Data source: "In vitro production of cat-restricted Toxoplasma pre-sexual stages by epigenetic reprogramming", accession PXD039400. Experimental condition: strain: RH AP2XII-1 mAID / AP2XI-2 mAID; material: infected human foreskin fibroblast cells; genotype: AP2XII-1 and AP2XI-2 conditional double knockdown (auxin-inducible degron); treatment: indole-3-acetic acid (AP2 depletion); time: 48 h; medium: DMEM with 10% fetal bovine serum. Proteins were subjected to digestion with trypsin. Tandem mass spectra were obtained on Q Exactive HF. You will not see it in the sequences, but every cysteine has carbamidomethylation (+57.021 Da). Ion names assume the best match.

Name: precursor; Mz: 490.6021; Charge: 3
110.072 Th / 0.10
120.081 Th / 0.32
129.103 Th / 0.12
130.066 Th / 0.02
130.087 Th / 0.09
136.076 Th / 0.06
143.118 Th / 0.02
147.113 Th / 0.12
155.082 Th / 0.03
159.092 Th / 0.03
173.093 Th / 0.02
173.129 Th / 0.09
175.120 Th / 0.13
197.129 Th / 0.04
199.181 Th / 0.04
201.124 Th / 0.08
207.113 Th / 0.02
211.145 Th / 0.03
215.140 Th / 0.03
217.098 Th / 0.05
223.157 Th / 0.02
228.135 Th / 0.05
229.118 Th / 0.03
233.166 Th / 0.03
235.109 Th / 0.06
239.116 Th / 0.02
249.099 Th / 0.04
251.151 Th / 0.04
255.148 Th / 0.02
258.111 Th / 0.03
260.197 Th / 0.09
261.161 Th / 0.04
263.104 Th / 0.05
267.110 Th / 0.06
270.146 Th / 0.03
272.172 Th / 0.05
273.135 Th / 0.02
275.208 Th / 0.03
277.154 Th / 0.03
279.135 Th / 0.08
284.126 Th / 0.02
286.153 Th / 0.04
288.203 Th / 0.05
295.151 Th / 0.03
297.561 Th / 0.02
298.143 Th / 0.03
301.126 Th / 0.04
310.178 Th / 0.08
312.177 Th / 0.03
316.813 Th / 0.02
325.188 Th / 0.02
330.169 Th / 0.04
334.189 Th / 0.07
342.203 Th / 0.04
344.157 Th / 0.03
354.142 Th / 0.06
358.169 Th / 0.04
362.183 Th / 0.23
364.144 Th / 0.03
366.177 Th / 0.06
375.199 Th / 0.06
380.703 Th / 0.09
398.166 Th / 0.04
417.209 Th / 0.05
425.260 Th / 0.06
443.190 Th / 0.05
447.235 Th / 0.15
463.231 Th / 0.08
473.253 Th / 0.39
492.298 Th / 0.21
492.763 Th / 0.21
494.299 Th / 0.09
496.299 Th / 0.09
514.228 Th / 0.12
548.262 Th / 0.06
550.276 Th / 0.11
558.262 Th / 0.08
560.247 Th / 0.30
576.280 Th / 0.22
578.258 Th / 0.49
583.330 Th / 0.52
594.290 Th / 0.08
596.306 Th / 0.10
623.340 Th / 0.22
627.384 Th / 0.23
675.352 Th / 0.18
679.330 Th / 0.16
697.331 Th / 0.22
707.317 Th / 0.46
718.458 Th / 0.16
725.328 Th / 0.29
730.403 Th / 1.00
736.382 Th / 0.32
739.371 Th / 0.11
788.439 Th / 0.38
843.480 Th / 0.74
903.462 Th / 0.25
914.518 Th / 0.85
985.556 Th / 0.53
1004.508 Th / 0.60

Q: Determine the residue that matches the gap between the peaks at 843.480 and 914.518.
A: Gap: 71.038 | Match: alanine (A) | Residue mass: 71.037

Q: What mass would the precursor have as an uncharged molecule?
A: Result 1468.784 Da; calc: (m/z − 1.00728) × 3.

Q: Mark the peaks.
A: y6 = 730.403; y8 = 914.518; y7 = 843.480; y9 = 985.556; y5 = 583.330; imm(F) = 120.081; y1 = 175.120; imm(H) = 110.072; y4 = 496.299; y3 = 425.260; b3 = 228.135; y2-NH3 = 295.151; y2 = 312.177; a2 = 143.118

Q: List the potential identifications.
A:
* IGGADAAALFSALHR: very high, 99%

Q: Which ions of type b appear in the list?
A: b3.